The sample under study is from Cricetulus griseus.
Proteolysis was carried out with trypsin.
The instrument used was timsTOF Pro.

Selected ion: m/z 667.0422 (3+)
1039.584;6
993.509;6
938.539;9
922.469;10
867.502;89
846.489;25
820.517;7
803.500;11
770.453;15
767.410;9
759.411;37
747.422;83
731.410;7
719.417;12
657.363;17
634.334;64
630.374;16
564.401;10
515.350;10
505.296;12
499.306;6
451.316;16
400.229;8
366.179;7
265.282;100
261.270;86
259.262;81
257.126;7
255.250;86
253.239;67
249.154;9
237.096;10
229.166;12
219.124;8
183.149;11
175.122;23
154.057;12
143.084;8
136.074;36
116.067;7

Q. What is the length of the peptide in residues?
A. It contains 16 residues.

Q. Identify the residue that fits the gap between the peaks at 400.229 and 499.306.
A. The step is 99.077; valine (V) has residue mass 99.068 and matches it.

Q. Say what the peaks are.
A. 175.122: y1+ | 400.229: y3+ | 499.306: y4+ | 505.296: b2+ | 634.334: b3+ | 657.363: y6+ | 747.422: b4+ | 770.453: y7+ | 846.489: b5+ | 867.502: y8+ | 938.539: y9+ | 1039.584: y10+

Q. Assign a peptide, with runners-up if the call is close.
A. [TMTpro]-AEELVNTAPLTGVPQR
Match probability: 99%

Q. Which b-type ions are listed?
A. b2, b3, b4 and b5.

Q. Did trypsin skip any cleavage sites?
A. The peptide contains none.